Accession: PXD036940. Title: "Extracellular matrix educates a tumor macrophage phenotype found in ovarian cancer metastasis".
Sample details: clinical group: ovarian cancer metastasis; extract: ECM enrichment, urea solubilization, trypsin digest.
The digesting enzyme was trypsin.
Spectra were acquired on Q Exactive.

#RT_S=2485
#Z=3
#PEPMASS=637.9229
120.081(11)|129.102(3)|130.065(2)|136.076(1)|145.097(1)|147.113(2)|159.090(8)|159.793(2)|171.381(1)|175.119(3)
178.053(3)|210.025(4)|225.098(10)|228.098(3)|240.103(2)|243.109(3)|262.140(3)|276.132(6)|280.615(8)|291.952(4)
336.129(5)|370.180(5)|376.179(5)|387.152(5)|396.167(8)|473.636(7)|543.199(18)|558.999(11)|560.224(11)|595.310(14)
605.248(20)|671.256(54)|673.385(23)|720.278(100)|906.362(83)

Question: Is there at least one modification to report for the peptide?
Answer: Affirmative: oxidation on M5.

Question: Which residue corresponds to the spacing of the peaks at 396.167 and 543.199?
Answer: The gap is 147.032, which matches methionine (M) with oxidation, residue mass 147.035.

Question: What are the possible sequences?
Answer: SHNGM(+15.99)QFSTWDNDNDK (confidence 99%)

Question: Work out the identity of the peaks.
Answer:
y1: 147.113
y2: 262.140
y3: 376.179
y5: 605.248
y6: 720.278
y7: 906.362
b2: 225.098
b4: 396.167
b5: 543.199
b6: 671.256
b6^2+: 336.129
y1-H2O: 129.102
int QF: 276.132
imm(F): 120.081
imm(W): 159.090

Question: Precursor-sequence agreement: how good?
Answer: The calculated m/z comes out at 637.9236, for an error of -1.1 ppm.

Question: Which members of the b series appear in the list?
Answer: b2, b4, b5 and b6.

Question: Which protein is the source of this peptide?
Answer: Fibrinogen gamma chain (FGG, P02679), residues 332 to 347.